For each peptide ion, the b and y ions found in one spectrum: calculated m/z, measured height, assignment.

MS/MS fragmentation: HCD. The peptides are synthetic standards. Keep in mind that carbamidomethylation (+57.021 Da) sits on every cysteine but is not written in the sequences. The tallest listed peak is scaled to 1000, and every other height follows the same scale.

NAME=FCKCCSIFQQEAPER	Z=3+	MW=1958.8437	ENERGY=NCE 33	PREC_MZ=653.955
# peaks
(175.119,399) y1,(201.111,98) y3++,
(304.162,39) y2,(308.106,232) b2,
(365.180,39) y6++,(401.214,709) y3,
(422.151,95) b6++,(436.201,59) b3,
(472.251,1000) y4,(478.693,40) b7++,
(552.227,41) b8++,(596.232,104) b4,
(601.294,865) y5,(680.286,47) b10++,
(729.353,781) y6,(756.263,61) b5,
(826.880,83) y13++,(843.295,160) b6,
(857.411,514) y7,(906.895,28) y14++,
(956.379,239) b7,(1004.480,511) y8,
(1103.447,69) b8,(1231.506,33) b9
//

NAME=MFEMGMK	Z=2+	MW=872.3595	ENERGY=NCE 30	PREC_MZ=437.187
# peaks
(147.113,155) y1,(278.153,90) y2,
(279.116,84) b2,(335.175,263) y3,
(371.667,15) y6++,(408.159,38) b3,
(466.215,364) y4,(595.258,580) y5,
(742.326,1000) y6
//

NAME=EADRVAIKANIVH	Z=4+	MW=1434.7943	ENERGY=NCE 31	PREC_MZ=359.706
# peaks
(156.077,1000) y1,(255.145,241) y2,
(341.206,237) y6++,(368.229,46) y3,
(374.237,55) y10+++,(397.748,94) y7++,
(412.579,105) y11+++,(433.266,104) y8++,
(436.258,48) y12+++,(482.272,68) y4,
(553.309,279) y5,(681.404,141) y6
//